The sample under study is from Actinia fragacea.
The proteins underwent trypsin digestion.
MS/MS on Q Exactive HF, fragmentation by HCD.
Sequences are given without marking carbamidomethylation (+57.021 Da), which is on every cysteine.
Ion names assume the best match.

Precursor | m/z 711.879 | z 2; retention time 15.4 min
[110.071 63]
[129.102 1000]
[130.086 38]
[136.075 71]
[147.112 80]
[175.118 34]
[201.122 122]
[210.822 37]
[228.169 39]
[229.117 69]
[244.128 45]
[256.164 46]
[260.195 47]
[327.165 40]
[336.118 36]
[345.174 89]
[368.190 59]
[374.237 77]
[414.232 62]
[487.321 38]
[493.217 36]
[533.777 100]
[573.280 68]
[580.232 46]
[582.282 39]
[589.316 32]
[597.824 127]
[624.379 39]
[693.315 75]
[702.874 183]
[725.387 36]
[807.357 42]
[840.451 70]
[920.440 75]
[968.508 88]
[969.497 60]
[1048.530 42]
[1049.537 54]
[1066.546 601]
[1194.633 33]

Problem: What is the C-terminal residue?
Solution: K (lysine).

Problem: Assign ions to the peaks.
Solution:
- y1 +K, 147.112
- y2 +L, 260.195
- y3 +N, 374.237
- y4 +I, 487.321
- y5 +H, 624.379
- y7 +SE, 840.451
- y8 +E, 969.497
- y9 +P, 1066.546
- y9++, 533.777
- y10 +K, 1194.633
- y10++, 597.824
- b2 +EV, 229.117
- b10++, 582.282
- y1-H2O, 129.102
- y1-NH3, 130.086
- y9-H2O, 1048.530
- y10-NH3++, 589.316
- b10-H2O++, 573.280
- a2, 201.122
- parent-H2O++, 702.874
- int VK, 228.169
- int PESEH, 580.232
- int PESEHI, 693.315
- imm H, 110.071
- y9-H2O 13C, 1049.537

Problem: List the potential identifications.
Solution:
1. EVKPESEHINLK (0.99)

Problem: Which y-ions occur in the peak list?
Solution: y1, y2, y3, y4, y5, y7, y8, y9 and y10.

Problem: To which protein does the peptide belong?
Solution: Small ubiquitin-related modifier (LOC116302933, A0A6P8IMG7, Actinia tenebrosa), residues 7 to 18.